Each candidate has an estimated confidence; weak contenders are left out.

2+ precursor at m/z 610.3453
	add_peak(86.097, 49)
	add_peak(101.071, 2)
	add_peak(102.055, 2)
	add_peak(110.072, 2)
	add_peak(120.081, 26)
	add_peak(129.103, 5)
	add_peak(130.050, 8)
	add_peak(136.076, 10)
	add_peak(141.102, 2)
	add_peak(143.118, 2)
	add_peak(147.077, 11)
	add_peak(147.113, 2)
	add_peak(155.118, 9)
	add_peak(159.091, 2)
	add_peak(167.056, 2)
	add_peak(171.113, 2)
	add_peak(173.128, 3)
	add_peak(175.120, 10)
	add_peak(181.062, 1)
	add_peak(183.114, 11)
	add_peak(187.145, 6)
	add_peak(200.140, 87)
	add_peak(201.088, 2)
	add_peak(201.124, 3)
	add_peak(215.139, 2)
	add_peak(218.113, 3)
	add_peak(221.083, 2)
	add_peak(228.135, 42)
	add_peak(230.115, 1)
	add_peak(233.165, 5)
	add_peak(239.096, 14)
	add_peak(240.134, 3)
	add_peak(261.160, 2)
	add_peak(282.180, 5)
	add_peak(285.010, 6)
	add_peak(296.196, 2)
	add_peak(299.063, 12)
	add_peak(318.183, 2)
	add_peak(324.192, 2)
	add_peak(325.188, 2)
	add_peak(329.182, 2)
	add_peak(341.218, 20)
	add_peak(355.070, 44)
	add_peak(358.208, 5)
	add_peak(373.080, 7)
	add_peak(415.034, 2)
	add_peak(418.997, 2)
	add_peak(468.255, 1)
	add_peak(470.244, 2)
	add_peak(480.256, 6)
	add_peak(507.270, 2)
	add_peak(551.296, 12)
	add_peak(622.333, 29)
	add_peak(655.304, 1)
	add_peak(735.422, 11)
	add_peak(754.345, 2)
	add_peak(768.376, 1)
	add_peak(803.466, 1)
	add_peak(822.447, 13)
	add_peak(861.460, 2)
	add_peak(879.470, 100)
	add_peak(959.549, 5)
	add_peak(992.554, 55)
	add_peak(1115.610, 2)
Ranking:
- NLIGSLAASAFR | very high, 99%
Modifications: none
Molecular formula: C54H90N16O16
Theoretical neutral mass: 1218.6721 Da
Mass error: +3.3 ppm
Share of listed intensity explained: 70%
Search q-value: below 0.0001
Assignments: y1+ = 175.120 | y4+ = 480.256 | y5+ = 551.296 | y6+ = 622.333 | y7+ = 735.422 | y8+ = 822.447 | y9+ = 879.470 | y10+ = 992.554 | b2+ = 228.135 | b3+ = 341.218 | y9-H2O+ = 861.460 | b3-NH3+ = 324.192 | a2+ = 200.140 | internal IG-CO = 143.118 | internal IG = 171.113 | internal SL-CO = 173.128 | internal SL-H2O = 183.114 | internal SL = 201.124 | internal AAS = 230.115 | internal GSLA = 329.182 | imm. L/I = 86.097 | imm. F = 120.081

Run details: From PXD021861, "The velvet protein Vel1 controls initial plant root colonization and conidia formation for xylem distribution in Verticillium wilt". The material is from Verticillium dahliae JR2. Cleavage enzyme: trypsin. Run on Q Exactive HF. Fragment peaks have been charge-reduced to 1+ wherever their charge could be determined.